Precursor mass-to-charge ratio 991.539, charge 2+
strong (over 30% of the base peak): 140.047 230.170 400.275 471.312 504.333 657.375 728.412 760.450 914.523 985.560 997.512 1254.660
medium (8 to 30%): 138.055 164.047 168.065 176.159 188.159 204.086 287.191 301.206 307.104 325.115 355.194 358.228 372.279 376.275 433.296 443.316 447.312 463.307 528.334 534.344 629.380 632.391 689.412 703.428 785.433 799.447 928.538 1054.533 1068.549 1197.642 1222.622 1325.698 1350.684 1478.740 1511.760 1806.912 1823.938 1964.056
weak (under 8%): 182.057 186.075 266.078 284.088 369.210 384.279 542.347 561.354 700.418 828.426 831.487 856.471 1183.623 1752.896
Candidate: [TMT6plex]-GIAGEAGPDGPAGAQGK[TMT6plex]A 0.99
PTMs: a TMT 6/10/11-plex tag on the N-terminus and a TMT 6/10/11-plex tag on K17
Chemical formula: C79[13C]8H142N22[15N]2O28
Monoisotopic mass: 1981.0634 Da
Share of listed intensity explained: 65%
Bond coverage: 15 of 17
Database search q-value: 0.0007
Species: Nematostella vectensis
Cleavage: one end was not made by the enzyme
Order not fixed by the main ion series: P8-D9, K17-A18
Peaks accounted for: 230.170 (whole tag); 287.191 (b(1)); 372.279 (a(2)); 400.275 (b(2)); 443.316 (a(3)); 447.312 (y(2)); 471.312 (b(3)); 504.333 (y(3)); 528.334 (b(4)); 629.380 (a(5)); 632.391 (y(4)); 657.375 (b(5)); 700.418 (a(6)); 703.428 (y(5)); 728.412 (b(6)); 760.450 (y(6)); 785.433 (b(7)); 831.487 (y(7)); 928.538 (y(8)); 985.560 (y(9)); 997.512 (b(9)); 1054.533 (b(10)); 1197.642 (y(11)); 1222.622 (b(12)); 1254.660 (y(12)); 1325.698 (y(13)); 1350.684 (b(14)); 1478.740 (b(15)); 1511.760 (y(15))

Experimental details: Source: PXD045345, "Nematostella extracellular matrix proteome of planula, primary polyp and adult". Organism: Nematostella vectensis. Recorded for this sample: material: decellularized mesoglea (extracellular matrix). Protease for the digest: trypsin. MS instrument: Q Exactive.